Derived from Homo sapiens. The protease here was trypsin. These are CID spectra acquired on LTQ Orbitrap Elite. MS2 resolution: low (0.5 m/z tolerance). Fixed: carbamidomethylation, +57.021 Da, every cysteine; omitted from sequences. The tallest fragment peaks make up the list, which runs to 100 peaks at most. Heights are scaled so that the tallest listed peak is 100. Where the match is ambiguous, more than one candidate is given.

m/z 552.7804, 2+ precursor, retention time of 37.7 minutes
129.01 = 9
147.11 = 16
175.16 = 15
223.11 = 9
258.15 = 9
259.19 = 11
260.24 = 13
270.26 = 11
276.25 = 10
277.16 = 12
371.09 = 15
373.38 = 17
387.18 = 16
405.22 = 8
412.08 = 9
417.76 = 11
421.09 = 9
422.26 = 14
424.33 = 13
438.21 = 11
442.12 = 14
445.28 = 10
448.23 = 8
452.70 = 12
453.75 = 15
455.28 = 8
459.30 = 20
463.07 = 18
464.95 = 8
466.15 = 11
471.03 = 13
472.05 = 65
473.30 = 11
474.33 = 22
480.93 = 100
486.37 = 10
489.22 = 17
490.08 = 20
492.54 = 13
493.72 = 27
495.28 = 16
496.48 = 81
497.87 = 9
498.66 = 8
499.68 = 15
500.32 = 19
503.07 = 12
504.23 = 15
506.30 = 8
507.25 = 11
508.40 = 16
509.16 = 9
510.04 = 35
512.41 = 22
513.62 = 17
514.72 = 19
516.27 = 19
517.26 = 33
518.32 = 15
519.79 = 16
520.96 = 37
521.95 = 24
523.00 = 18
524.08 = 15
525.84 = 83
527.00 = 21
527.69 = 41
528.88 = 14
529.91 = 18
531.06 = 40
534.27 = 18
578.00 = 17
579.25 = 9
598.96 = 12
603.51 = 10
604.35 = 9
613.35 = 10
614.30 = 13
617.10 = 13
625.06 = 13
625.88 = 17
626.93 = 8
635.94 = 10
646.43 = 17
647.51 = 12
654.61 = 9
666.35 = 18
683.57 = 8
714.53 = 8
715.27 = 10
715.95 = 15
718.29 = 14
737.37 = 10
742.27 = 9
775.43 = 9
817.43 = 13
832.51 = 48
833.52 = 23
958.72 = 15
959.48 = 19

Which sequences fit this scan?
GSQGEDGTLIK (0.99)

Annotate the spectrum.
y1 at 147.11, y2 at 260.24, y3 at 373.38, b5 at 459.30, y4 at 474.33, y9(2+) at 480.93, y5 at 531.06, y6 at 646.43, b8-NH3 at 715.27, y7 at 775.43, y8 at 832.51, y8+i at 833.52

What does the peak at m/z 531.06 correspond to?
What appears at m/z 531.06 is y5, namely the last 5 residues (GTLIK), charge 1+.

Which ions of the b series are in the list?
b5.

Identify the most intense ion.
The signal at m/z 480.93 corresponds to y9(2+), namely the last 9 residues (QGEDGTLIK), charge 2+.

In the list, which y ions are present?
y1, y2, y3, y4, y5, y6, y7, y8 and y9.